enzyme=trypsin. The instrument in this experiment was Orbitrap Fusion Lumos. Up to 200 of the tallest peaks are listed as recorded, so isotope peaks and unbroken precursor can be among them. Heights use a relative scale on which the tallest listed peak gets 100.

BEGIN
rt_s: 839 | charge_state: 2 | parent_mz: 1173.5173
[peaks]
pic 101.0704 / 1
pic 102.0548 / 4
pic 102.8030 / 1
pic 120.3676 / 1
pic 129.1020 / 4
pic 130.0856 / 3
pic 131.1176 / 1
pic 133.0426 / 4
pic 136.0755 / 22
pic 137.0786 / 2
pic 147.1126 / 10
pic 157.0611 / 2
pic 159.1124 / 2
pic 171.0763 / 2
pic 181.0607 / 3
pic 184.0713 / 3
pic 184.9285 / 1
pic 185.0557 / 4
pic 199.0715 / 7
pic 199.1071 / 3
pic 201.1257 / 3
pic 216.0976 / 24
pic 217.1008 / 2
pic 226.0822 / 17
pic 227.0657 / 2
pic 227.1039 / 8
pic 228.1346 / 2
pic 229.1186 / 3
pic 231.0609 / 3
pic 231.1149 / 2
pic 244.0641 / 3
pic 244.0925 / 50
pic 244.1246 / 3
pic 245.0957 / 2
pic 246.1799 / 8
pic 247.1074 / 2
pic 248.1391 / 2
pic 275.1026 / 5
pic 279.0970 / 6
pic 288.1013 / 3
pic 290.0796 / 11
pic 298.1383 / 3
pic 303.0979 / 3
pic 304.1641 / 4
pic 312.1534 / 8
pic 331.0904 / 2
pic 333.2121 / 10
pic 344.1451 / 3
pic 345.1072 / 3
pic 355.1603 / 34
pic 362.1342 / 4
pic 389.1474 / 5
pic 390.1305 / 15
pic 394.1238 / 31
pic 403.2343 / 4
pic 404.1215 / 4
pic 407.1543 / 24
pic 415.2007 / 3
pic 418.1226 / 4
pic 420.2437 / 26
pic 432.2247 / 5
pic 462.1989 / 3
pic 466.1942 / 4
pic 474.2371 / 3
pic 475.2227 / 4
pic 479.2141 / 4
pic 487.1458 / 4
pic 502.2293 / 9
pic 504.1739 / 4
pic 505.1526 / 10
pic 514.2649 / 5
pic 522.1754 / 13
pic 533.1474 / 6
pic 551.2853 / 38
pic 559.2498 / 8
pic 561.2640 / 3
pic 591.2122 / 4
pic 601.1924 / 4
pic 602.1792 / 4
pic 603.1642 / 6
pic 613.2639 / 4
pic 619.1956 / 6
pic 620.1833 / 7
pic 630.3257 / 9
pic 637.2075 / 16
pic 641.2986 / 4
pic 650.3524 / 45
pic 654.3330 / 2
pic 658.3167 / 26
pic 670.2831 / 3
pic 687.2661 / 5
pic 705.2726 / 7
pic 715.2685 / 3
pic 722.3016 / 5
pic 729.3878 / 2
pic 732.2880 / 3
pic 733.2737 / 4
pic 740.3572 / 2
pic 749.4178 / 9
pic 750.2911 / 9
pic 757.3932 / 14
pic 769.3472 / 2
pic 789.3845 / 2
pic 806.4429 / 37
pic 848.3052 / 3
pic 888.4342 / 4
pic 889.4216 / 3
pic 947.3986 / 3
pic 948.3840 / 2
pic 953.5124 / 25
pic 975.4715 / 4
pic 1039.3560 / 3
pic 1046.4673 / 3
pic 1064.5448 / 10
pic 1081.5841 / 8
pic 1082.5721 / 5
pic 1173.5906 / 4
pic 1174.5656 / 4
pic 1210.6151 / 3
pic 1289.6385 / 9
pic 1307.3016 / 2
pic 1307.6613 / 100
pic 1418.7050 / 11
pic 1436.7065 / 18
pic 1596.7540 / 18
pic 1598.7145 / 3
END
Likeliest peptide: NEYDDLC(+57.02)EPEQFGVVMSSVK
Estimated probability: 0.99
PTMs: carbamidomethylation on C7
Chemical formula: C100H152N24O37S2
Precursor error: +0.4 ppm
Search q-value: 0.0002
Observed mass: 2345.020 Da
Fragment matches:
imm Q 101.0704
imm E 102.0548
y1-H2O 129.1020
y1-NH3 130.0856
imm C(cam) 133.0426
imm Y 136.0755
imm Y iso1 137.0786
y1 147.1126
int. EP-CO 199.1071
a2 216.0976
a2 iso1 217.1008
b2-H2O 226.0822
b2-NH3 227.0657
int. EP 227.1039
int. DL 229.1186
int. DD 231.0609
int. VM 231.1149
b2 244.0925
b2 iso1 245.0957
y2 246.1799
int. YD 279.0970
int. C(+57.02)E 290.0796
int. FGV 304.1641
y3 333.2121
int. DDL 344.1451
int. PEQ 355.1603
b3-H2O 389.1474
b3-NH3 390.1305
int. YDD 394.1238
int. FGVV 403.2343
b3 407.1543
y4 420.2437
int. QFGV 432.2247
int. EQFG 462.1989
int. PEQF 502.2293
b4-H2O 504.1739
b4-NH3 505.1526
b4 522.1754
y5 551.2853
int. PEQFG 559.2498
b5-H2O 619.1956
b5-NH3 620.1833
b5 637.2075
y6 650.3524
y12++ 654.3330
int. PEQFGV 658.3167
a6 722.3016
b6-H2O 732.2880
b6-NH3 733.2737
y7 749.4178
b6 750.2911
y8 806.4429
y9 953.5124
b8 1039.3560
y10-NH3 1064.5448
y11 1210.6151
y12-H2O 1289.6385
y12 1307.6613
y13-H2O 1418.7050
y13 1436.7065